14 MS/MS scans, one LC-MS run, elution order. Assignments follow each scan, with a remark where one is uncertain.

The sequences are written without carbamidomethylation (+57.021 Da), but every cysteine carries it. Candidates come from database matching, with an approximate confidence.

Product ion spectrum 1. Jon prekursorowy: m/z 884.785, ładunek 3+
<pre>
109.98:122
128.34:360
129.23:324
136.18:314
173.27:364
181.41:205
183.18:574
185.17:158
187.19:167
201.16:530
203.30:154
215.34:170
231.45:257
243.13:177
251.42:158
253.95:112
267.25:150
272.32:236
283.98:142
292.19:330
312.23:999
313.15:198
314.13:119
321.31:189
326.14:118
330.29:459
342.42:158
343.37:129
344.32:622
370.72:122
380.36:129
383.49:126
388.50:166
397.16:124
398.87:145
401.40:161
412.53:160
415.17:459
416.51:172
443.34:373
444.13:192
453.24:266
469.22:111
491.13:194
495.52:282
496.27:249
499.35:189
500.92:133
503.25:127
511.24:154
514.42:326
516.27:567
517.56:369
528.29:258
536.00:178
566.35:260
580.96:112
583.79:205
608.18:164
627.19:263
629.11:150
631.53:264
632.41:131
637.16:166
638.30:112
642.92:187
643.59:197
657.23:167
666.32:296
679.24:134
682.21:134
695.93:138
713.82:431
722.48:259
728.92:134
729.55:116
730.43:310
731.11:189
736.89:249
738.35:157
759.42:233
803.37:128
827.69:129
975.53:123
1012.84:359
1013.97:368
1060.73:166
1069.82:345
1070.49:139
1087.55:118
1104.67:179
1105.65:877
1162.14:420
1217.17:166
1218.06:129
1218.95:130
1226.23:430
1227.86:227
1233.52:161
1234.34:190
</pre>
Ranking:
  VTELALSVEHLQNQNSEKDQVNR via the M+1 peak	60%
  VTELALSVEHLQ[Deamidated]NQNSEKDQVNR	10%
  VTELALSVEHLQN[Deamidated]QNSEKDQVNR	5%
  VTELALSVEHLQNQN[Deamidated]SEKDQVNR	5%
  anything else	20%
Interpreted peaks (best match): b3-H2O (312.23); b2-H2O (183.18); y4 (516.27); b2 (201.16); b3 (330.29); y18³⁺ (713.82); y21²⁺ (1226.23); b4 (443.34); a2 (173.27); y17²⁺ (1012.84); y18²⁺ (1069.82); b5 (514.42); y12²⁺ (730.43); y11²⁺ (666.32); y5 (631.53); y6 (759.42); y4-NH3 (499.35); y5 M+1 (632.41); y8 (975.53)

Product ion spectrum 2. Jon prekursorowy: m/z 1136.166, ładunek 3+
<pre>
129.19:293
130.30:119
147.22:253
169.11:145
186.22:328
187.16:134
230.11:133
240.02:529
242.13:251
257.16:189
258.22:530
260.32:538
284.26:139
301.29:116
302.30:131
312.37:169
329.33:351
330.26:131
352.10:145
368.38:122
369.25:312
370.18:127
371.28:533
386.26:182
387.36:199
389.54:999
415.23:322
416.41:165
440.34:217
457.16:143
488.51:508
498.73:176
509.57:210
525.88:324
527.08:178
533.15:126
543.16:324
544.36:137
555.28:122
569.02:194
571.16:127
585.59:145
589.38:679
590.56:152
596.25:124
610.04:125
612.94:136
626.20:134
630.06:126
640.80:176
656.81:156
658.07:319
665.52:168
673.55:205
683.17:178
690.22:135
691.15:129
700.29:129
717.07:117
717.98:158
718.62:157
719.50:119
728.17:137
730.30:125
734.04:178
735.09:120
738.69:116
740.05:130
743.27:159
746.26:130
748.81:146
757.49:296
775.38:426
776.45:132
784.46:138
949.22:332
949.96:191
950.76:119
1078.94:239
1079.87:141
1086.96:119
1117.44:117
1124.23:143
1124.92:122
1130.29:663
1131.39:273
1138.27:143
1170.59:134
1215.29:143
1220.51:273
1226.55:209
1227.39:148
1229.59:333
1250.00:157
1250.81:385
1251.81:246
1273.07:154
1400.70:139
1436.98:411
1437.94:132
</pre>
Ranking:
  GQDNQDSSHQESSLQQEAGEDSVSSGETVELK via the M+1 peak	65%
  GQDNQDSSHQESSLQQ[Deamidated]EAGEDSVSSGETVELK	5%
  GQDNQDSSHQESSLQ[Deamidated]QEAGEDSVSSGETVELK	5%
  anything else	25%
Interpreted peaks (best match): y3 (389.54); y5 (589.38); precursor-H2O³⁺ (1130.29); y2 (260.32); y4 (488.51); y7 (775.38); y14 (1436.98); y12 (1250.81); b2 (186.22); b5 (543.16); b4 (415.23); b14²⁺ or y7-H2O (757.49); y1-H2O (129.19); y1 (147.22); y12 M+1 (1251.81); b11 (1226.55); b17²⁺ (949.96); y6 (718.62); y5 M+1 (590.56); b11 M+1 (1227.39); b2-NH3 (169.11); b13 (1400.70); b3-NH3 (284.26); y7 M+1 (776.45); y14 M+1 (1437.94); b3 (301.29)

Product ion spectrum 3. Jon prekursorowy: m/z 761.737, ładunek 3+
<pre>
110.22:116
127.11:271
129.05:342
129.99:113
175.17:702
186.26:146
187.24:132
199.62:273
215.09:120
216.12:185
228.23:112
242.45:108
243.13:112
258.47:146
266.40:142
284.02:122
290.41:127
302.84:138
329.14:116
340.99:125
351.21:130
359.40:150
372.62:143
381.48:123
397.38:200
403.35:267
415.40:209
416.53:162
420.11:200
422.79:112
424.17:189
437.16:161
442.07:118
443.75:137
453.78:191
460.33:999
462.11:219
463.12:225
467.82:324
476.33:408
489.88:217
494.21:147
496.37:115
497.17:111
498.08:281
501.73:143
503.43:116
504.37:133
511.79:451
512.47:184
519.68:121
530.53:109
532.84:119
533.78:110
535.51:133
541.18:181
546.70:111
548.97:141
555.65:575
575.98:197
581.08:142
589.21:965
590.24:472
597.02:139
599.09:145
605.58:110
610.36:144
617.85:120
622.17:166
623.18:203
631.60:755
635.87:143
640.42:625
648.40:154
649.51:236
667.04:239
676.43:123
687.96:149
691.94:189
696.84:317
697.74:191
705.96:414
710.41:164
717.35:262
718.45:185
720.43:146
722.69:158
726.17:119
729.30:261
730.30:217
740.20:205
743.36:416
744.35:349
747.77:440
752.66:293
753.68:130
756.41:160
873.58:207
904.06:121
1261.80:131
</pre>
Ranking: none found

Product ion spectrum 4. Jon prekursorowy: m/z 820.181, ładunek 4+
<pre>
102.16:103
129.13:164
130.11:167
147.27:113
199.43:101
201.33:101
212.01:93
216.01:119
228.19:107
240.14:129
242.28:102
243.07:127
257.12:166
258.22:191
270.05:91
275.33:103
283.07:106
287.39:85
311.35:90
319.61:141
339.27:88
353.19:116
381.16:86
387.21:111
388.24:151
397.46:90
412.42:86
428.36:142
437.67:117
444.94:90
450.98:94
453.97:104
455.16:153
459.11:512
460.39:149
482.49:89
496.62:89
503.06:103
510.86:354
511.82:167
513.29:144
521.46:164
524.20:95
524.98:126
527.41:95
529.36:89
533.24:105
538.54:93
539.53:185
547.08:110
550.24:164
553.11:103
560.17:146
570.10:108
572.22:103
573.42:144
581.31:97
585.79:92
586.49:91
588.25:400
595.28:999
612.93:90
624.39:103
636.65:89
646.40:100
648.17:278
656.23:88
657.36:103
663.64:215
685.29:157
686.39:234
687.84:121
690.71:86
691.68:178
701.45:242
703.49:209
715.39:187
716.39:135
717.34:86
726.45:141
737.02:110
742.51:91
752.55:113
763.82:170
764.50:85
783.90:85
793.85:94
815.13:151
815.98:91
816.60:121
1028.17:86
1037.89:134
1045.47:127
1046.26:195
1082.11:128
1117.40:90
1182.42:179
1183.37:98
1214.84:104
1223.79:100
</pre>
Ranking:
  KKPTPIQLNPAPDGSAVNGTSSAETN[Deamidated]LEALQK	65%
  KKPTPIQLNPAPDGSAVN[Deamidated]GTSSAETNLEALQK	20%
  KKPTPIQLN[Deamidated]PAPDGSAVNGTSSAETNLEALQK	5%
Interpreted peaks (best match): b11²⁺ (595.28); y4 (459.11); y5 (588.25); b9²⁺ (510.86); y6 (701.45); y9 (1046.26); b2 or y2-H2O (257.12); b4 (455.16); y3 (388.24); y21²⁺ (1045.47); b4²⁺ (228.19); y10 (1117.40)

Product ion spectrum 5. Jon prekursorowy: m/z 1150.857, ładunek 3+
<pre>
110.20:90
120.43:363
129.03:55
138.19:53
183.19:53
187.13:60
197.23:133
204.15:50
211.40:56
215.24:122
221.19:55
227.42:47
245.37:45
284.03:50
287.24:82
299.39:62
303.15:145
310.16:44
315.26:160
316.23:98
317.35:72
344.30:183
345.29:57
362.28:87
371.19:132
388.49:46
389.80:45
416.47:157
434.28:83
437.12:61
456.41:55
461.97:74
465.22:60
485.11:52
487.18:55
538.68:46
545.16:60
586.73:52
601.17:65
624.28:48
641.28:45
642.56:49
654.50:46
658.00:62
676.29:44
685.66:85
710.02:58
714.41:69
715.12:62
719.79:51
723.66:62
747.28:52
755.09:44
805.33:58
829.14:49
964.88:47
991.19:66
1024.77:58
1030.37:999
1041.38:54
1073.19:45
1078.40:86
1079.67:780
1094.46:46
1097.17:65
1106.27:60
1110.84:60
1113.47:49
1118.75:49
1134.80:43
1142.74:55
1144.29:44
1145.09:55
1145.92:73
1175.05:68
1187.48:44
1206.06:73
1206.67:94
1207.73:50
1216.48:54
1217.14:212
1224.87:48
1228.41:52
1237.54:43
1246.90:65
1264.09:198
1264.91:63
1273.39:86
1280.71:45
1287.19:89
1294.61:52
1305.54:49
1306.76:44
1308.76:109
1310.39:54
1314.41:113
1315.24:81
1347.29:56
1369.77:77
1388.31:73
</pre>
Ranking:
  ITFPGCFTN[Deamidated]SCCSHPLSNPGELEENNAIGVK	50%
  ITFPGCFTNSCCSHPLSN[Deamidated]PGELEENNAIGVK	20%
  ITFPGCFTNSCCSHPLSNPGELEEN[Deamidated]NAIGVK	5%
  anything else	25%
Interpreted peaks (best match): y28³⁺ (1030.37); y29³⁺ (1079.67); immonium F (120.43); y23²⁺ (1264.09); b3-H2O (344.30); y4 (416.47); y3 (303.15); b2-H2O (197.23); b2 (215.24); y24²⁺ (1314.41); y22²⁺ (1206.67); immonium H (110.20); b3 (362.28); y13²⁺ (685.66); y13 (1369.77); y25²⁺ (1388.31); a2 (187.13); b6 (676.29)

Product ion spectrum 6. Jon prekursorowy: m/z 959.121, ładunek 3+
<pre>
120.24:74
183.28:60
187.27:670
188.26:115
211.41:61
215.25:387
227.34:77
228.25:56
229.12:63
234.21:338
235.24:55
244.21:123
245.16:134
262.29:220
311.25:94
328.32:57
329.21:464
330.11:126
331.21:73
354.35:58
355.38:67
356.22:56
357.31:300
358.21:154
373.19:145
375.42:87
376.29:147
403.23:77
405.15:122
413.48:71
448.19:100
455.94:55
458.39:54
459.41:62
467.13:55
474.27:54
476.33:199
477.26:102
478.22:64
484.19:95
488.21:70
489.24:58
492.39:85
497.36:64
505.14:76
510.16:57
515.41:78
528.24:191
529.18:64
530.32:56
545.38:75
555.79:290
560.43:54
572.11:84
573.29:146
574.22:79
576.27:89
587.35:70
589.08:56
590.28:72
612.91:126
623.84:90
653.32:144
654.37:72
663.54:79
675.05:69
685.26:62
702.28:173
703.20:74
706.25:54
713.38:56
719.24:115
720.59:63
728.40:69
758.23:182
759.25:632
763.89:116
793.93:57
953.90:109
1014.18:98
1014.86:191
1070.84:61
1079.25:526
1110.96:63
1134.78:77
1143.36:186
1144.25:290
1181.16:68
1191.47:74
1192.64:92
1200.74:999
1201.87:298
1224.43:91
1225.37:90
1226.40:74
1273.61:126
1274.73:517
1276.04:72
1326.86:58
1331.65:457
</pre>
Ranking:
  TLNFNEEGDAEEAMVDN[Deamidated]WRPAQPLK	65%
  TLNFNEEGDAEEAMVDNWRPAQ[Deamidated]PLK	15%
  TLNFNEEGDAEEAMVDNWRPAQPLK via the M+1 peak	5%
  anything else	15%
Interpreted peaks (best match): y21²⁺ (1200.74); a2 (187.27); y19²⁺ (1079.25); b3 (329.21); b2 (215.25); y3 (357.31); y9²⁺ (555.79); b4 (476.33); y18²⁺ (1014.86); b5-NH3 (573.29); y6 (653.32); y13²⁺ (763.89); b3-H2O (311.25); immonium F (120.24); b5 (590.28); y6 M+1 (654.37); y12²⁺ (728.40)

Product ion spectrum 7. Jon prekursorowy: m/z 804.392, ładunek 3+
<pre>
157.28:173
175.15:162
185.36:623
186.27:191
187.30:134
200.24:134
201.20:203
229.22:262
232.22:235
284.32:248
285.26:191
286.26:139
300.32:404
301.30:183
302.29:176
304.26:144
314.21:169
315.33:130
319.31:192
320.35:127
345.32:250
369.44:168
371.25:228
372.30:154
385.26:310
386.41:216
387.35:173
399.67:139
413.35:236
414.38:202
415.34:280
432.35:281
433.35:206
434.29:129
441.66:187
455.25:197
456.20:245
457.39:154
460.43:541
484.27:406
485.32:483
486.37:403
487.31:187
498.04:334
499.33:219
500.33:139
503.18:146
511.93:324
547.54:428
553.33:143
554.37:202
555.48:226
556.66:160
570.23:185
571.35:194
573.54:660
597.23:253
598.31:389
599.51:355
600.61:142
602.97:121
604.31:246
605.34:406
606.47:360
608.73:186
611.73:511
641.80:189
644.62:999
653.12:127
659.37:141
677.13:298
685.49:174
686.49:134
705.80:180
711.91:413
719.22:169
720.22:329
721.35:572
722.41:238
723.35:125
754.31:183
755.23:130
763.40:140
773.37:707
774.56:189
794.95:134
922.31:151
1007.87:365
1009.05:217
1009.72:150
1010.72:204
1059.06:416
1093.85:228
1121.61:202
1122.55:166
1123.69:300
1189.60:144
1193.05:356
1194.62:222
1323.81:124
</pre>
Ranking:
  DGETIHQQLAQMGDLEAIDVAR via the M+1 peak	40%
  DGETIHQQLAQ[Deamidated]MGDLEAIDVAR	30%
  DGETIHQQ[Deamidated]LAQMGDLEAIDVAR	10%
  DGETIHQ[Deamidated]QLAQMGDLEAIDVAR	5%
  anything else	15%
Interpreted peaks (best match): y6 (644.62); y7 (773.37); y5 (573.54); y4 (460.43); b11²⁺ (611.73); b10²⁺ (547.54); b9²⁺ (511.93); b4-H2O (385.26); b12²⁺ (677.13); y3 (345.32); b3-H2O (284.32); b10 (1093.85); y5-H2O (555.48); y7 M+1 (774.56); b13²⁺ (705.80); y1-H2O (157.28); y1 (175.15); y11 (1189.60); y12²⁺ (659.37)

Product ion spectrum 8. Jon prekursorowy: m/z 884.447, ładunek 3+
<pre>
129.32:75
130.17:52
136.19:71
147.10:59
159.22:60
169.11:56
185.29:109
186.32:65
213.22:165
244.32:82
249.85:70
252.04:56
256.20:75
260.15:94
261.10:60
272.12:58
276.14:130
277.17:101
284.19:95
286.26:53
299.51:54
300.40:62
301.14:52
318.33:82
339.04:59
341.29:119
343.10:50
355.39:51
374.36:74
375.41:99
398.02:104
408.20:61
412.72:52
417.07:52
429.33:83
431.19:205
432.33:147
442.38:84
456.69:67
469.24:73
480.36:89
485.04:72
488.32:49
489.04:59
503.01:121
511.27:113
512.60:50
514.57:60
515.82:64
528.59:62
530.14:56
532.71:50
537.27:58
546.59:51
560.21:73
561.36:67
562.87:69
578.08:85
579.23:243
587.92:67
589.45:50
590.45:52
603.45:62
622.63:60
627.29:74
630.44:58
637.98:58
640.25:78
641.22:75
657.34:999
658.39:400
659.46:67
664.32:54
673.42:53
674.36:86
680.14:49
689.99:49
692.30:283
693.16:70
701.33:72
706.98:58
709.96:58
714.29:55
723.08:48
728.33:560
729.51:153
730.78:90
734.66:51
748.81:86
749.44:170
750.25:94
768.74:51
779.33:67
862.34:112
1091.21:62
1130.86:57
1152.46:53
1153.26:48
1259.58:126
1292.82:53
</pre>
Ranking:
  HNVEVLGILSDDVETDSVAPGENLK via the M+1 peak	90%
Order not shown by the fragments: H1-N2, V3-V5, L9-V13, E14-V18, G21-N23
Interpreted peaks: y6 (657.34); y7 (728.33); y6 M+1 (658.39); b6 (692.30); b5 (579.23); b7 (749.44); y7 M+1 (729.51); y12 (1259.58); b8 (862.34); b7²⁺ (375.41); y2 (260.15); b7 M+1 (750.25); b6-H2O (674.36); y6-NH3 (640.25); y5 (560.21); b6 M+1 (693.16); y1 (147.10); y12²⁺ (630.44); b2 (252.04)

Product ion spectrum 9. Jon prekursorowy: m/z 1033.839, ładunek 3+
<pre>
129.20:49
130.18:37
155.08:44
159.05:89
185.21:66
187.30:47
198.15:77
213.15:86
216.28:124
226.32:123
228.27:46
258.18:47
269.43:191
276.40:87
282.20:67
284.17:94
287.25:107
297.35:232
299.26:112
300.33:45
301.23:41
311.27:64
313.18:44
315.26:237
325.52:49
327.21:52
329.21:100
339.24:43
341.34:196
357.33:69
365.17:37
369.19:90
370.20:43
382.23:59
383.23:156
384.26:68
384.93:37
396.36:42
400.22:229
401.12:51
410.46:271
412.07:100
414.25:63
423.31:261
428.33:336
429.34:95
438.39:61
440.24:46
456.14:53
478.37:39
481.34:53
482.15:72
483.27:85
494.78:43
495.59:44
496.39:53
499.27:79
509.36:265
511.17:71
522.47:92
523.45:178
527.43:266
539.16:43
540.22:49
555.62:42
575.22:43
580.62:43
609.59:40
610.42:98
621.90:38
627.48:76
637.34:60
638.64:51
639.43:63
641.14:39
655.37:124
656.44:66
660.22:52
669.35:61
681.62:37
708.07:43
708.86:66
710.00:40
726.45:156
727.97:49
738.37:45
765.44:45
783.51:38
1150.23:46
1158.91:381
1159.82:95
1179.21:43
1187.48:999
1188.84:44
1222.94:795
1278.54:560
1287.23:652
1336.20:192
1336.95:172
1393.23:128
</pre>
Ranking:
  AGSVLVQAGPWVGYEQAN[Deamidated]CKGEQFVFEK	25%
  AGSVLVQAGPWVGYEQANCKGEQ[Deamidated]FVFEK	20%
  AGSVLVQAGPWVGYEQ[Deamidated]ANCKGEQFVFEK	15%
  anything else	40%
Interpreted peaks (best match): y20²⁺ (1187.48); y21²⁺ (1222.94); y22²⁺ (1287.23); y19²⁺ (1158.91); b5 (428.33); b6 (527.43); b6-H2O (509.36); y3 (423.31); b4 (315.26); y23²⁺ (1336.95); b8 (726.45); y24²⁺ (1393.23); b3 (216.28); b7 (655.37); a4 (287.25); b5 M+1 (429.34); y4 (522.47); immonium W (159.05); y2 (276.40); b3-H2O (198.15); b7 M+1 (656.44); y5 (669.35); y2-H2O (258.18); b9 (783.51)

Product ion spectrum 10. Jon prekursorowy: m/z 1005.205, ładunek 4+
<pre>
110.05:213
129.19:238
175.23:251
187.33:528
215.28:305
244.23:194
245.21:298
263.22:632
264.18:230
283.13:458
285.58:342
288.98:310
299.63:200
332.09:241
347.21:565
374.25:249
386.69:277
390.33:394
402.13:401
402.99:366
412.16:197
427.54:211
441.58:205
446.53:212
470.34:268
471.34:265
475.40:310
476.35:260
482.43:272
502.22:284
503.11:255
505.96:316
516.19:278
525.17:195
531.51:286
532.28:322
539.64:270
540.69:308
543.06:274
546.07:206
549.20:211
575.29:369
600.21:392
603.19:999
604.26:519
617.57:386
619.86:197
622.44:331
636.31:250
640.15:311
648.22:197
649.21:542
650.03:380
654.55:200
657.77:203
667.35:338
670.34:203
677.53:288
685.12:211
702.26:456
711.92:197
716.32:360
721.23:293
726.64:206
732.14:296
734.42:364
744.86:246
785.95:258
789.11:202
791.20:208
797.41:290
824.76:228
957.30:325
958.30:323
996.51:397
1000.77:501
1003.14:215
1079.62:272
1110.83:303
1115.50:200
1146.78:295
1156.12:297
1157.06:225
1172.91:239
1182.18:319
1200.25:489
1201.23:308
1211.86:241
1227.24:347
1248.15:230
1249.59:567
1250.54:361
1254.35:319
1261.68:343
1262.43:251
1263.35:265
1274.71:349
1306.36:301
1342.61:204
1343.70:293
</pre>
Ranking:
  HSTGVASVLNLCEVLLHDCDACATDAECDSIQQATR via the M+1 peak	95%
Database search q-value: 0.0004
Order not shown by the fragments: H1-S7, V8-L11, C12-V14, L15-D20, C22-S30
Interpreted peaks: y5 (603.19); y3 (347.21); y5 M+1 (604.26); precursor-H2O⁴⁺ (1000.77); b14²⁺ (734.42); y6 (716.32); b7 (640.15); y4 (475.40); b20²⁺ (1110.83); b21²⁺ (1146.78); b8-H2O (721.23); b11 (1079.62); y1 (175.23); b34³⁺ (1248.15); immonium H (110.05); a6 (525.17)

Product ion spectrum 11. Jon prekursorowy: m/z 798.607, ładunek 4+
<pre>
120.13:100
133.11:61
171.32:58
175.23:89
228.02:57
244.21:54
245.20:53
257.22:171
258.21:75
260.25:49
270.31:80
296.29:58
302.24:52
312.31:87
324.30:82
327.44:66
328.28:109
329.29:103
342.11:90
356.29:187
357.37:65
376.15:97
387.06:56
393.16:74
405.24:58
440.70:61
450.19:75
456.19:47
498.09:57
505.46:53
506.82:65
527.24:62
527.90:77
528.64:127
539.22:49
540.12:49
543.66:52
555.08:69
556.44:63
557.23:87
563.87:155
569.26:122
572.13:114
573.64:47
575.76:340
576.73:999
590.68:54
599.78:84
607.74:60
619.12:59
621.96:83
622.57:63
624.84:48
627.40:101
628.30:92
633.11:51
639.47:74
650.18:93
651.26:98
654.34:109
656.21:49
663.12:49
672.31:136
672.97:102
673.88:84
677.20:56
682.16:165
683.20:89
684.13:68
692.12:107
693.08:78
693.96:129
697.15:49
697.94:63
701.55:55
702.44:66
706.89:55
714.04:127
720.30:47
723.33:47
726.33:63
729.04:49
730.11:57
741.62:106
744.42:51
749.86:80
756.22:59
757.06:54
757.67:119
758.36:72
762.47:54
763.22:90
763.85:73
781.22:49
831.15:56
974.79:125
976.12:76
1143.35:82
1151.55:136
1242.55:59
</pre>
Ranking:
  HWMNLCEDGVTSVFEMGAHFSQSVEHR via the M+1 peak	90%
  HWMNLCEDGVTSVFEMGAHFSQ[Deamidated]SVEHR	5%
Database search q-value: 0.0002
Order not shown by the fragments: H1-W2, M3-N4, C6-G9, S12-F14, E15-Q22, S23-E25
Interpreted peaks (best match): b5 (682.16); b11²⁺ (672.31); y17²⁺ (974.79); b4 (569.26); y13²⁺ (757.67); b9²⁺ (572.13); a5 (654.34); y5 (627.40); immonium F (120.13); y1 (175.23); b5 M+1 (683.20); y2 (312.31); b10²⁺ (621.96); b9 (1143.35); b2 (324.30); b10 (1242.55)

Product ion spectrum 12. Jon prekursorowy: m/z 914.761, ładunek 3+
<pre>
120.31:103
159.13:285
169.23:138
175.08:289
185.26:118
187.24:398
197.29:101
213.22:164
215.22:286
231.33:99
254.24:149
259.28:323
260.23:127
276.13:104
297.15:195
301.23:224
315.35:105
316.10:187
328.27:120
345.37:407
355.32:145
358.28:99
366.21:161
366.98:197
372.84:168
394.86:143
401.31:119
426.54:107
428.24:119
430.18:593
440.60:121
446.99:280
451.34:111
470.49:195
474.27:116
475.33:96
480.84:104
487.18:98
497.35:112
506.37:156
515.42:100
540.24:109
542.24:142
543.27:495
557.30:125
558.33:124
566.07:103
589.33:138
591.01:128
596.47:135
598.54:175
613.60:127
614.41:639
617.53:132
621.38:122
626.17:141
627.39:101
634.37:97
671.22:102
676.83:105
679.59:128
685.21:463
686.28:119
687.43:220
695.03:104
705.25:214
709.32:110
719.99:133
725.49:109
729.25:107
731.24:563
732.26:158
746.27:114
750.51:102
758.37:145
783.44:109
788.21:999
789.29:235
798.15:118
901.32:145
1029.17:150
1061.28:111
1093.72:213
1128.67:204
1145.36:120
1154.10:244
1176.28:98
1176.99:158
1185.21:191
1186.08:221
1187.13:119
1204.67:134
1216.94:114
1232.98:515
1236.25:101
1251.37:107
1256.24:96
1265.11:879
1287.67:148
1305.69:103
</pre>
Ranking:
  ITGTNAEVM[Oxidation]PAQWEFQIGPCEGIR plus a sodium ion in place of a proton (+21.982 Da), site not determined	90%
Interpreted peaks: y7 (788.21); y6 (731.24); y3 (345.37); a2 or b4²⁺ (187.24); y1 (175.08); b2 (215.22); immonium W (159.13); y7 M+1 (789.29); y19²⁺ (1128.67); y6 M+1 (732.26); y8 (901.32); b12²⁺ (626.17); y4 (474.27); y12²⁺ (746.27); b7 (709.32); b6-H2O (540.24); y11 (1305.69); y21²⁺ (1236.25); y9²⁺ (515.42); b5 (487.18); y5 (634.37)

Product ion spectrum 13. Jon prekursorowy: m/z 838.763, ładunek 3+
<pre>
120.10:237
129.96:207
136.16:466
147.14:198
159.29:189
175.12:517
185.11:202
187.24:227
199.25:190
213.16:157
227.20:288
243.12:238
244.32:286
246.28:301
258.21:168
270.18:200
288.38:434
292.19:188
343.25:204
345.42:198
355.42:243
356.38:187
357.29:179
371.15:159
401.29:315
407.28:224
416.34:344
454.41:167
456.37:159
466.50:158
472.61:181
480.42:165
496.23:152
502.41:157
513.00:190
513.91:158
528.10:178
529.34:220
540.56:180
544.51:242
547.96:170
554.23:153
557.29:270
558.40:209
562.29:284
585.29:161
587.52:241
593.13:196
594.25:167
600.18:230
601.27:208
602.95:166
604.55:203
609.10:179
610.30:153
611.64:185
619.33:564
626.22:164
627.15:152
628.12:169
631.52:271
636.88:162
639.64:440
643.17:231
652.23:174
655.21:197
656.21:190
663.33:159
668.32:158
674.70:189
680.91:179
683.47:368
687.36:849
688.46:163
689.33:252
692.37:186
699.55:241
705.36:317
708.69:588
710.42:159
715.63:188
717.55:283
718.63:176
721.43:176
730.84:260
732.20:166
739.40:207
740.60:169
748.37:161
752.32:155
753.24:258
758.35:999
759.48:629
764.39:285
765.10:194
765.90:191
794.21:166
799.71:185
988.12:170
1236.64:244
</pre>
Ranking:
  ILQNSHGVEEEYQ[Deamidated]DLASALGLVK	40%
  ILQN[Deamidated]SHGVEEEYQDLASALGLVK	20%
  ILQNSHGVEEEYQDLASALGLVK via the M+1 peak	15%
  ILQ[Deamidated]NSHGVEEEYQDLASALGLVK	15%
Interpreted peaks (best match): y8 (758.35); y7 (687.36); y8 M+1 (759.48); immonium Y (136.16); y12²⁺ (639.64); y4 (416.34); y2 (246.28); b2 (227.20); b11 (1236.64); y5 (529.34); y1 (147.14); b13²⁺ (765.10); a2 (199.25); y7 M+1 (688.46)

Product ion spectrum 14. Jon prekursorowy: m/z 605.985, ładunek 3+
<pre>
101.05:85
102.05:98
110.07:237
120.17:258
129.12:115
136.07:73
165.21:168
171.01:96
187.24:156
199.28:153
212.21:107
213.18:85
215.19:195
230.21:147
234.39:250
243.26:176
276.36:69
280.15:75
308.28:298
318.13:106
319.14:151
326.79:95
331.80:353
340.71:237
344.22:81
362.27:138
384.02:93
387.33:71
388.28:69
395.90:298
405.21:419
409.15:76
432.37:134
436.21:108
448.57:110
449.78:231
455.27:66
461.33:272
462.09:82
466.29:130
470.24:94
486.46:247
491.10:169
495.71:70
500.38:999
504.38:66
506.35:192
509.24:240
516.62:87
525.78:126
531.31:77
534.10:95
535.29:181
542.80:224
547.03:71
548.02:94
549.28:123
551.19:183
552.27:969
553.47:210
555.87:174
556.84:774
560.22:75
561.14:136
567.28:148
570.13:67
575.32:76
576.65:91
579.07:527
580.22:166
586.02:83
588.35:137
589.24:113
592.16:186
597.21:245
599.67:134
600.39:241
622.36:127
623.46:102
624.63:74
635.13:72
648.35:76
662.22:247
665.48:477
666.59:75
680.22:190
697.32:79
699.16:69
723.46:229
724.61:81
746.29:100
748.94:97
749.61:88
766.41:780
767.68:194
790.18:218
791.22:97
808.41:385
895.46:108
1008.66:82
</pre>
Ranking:
  FCTGLTQIETLFK[Carbamyl]SK	90%
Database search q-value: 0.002
Order not shown by the fragments: F1-T3, K13-K15
Interpreted peaks: y4 (552.27); y6 (766.41); b5 (579.07); y5 (665.48); y3 (405.21); b7 (808.41); b8²⁺ (461.33); immonium F (120.17); y4 M+1 (553.47); b6 (680.22); b5 M+1 (580.22); b4 (466.29); b9²⁺ (525.78); y1-H2O (129.12); y7²⁺ (448.57); y7 (895.46); y8 (1008.66); b12-H2O²⁺ (697.32); b3 (409.15); y5-NH3 (648.35); a2 (280.15); y5 M+1 (666.59); y3-H2O (387.33)

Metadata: This one is from Mus musculus. The study profiles the retinal proteome of three inherited retinal degeneration mouse models (rd10, RhoP23H/WT and Rpe65 knockout) against age- and sex-matched wild-type mice to find shared disease pathways and drug targets in retinitis pigmentosa. Cohorts were raised at two institutions and measured in three facilities with data-dependent or data-independent acquisition. The runs here are P23H heterozygous retinas from one data-dependent acquisition cohort. Sample details: material: retina; genotype: RhoP23H/WT heterozygous; health: retinitis pigmentosa model (autosomal dominant). Digestion enzyme: trypsin. Instrument: Orbitrap Fusion Lumos, HCD. Low-resolution MS/MS; allow 0.5 m/z on fragment masses.